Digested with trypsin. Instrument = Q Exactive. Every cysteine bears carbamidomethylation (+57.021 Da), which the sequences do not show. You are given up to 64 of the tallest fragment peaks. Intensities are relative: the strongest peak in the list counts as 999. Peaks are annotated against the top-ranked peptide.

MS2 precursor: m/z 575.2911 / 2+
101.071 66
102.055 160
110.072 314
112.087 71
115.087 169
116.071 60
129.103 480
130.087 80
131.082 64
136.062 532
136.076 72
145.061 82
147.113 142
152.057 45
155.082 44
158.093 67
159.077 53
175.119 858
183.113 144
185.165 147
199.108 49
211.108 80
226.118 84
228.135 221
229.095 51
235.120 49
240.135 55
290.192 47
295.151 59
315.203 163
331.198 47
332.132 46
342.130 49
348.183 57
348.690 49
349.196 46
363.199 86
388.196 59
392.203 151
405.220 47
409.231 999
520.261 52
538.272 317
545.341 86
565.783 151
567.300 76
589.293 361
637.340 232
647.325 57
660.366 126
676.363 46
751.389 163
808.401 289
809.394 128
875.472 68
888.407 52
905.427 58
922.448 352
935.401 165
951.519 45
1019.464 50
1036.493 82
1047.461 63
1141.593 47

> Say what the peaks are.
175.119: y1 +R, 409.231: y3 +PH, 538.272: y4 +E, 637.340: y5 +V, 751.389: y6 +N, 808.401: y7 +G, 922.448: y8 +N, 1036.493: y9 +N, 228.135: b2 +IN, 158.093: y1-17, 295.151: y2-17, 392.203: y3-17, 520.261: y4-18, 905.427: y8-17, 1019.464: y9-17, 211.108: b2-17, 229.095: NN internal, 235.120: PH internal, 102.055: Imm-E, 110.072: Imm-H, 112.087: Imm-R-17

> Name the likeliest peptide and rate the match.
* INNGNVEPHR: 99%